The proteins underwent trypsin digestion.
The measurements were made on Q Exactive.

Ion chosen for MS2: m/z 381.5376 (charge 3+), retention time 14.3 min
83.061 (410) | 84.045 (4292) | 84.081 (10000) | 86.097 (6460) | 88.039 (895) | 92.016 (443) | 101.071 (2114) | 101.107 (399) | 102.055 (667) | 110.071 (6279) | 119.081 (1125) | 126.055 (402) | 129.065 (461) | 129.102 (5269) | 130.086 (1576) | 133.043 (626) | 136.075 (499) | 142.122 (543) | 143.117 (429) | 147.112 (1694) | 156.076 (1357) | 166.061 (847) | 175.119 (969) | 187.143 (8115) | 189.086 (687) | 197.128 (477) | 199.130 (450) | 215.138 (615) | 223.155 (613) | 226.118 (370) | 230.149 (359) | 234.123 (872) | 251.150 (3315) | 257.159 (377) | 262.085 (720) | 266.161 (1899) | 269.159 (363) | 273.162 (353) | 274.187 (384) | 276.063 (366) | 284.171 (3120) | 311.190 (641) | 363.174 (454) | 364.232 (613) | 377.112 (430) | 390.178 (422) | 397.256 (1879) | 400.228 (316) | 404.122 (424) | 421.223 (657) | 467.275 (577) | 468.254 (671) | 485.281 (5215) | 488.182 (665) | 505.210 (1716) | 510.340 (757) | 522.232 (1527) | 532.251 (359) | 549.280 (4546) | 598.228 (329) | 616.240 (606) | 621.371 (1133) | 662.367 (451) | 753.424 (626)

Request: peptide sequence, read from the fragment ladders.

The precursor m/z of 381.5376 at charge 3+ translates to a neutral mass of 1141.591 Da.

The y ladder begins at 19.018 (water plus a proton) and is read from the C-terminus:
y1 147.112: +128.094 = K
y2 284.171: +137.059 = H
y3 397.256: +113.085 = L/I
y4 510.340: +113.084 = L/I
y6 753.424: +243.084 = possibly D + Q, or E + N, or G + W
Going from the last y ion to the whole peptide (MH+): 389.17 = a gap, left open

b ions: N-terminus first, starting mass one proton (1.007):
b2 230.149: +229.142 = possibly K + T
b3 390.178: +160.029 = C(+57.02)
b4 505.210: +115.032 = D

b 505.210 plus y 510.340 differs from the neutral mass plus two protons by 128.06 = Q

Putting the steps together: {229.142}C[+57.0215]DQLLHK. This is not a full sequence. L is written for L/I.

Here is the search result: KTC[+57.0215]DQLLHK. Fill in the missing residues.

- KT: calculated 229.143, observed 229.142
The peptide's calculated mass is 1141.591 Da.

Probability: 99%
Matched peaks: y1+ = 147.11 | y2+ = 284.17 | y3+ = 397.26 | y3++ = 199.13 | y4+ = 510.34 | y6+ = 753.42 | b2+ = 230.15 | b3+ = 390.18 | b4+ = 505.21 | y1-H2O+ = 129.10 | y1-NH3+ = 130.09 | y2-H2O+ = 266.16 | y5-NH3+ = 621.37 | y5-NH3++ = 311.19 | b4-NH3+ = 488.18 | b5-NH3+ = 616.24 | a1+ = 101.11 | int LLH = 364.23 | int TC[+57.0215]D = 377.11 | int C[+57.0215]DQ = 404.12 | immonium Q-NH3 = 84.05 | immonium K-NH3 = 84.08 | immonium L/I = 86.10 | immonium D = 88.04 | immonium Q = 101.07 | immonium H = 110.07 | immonium C(cam) = 133.04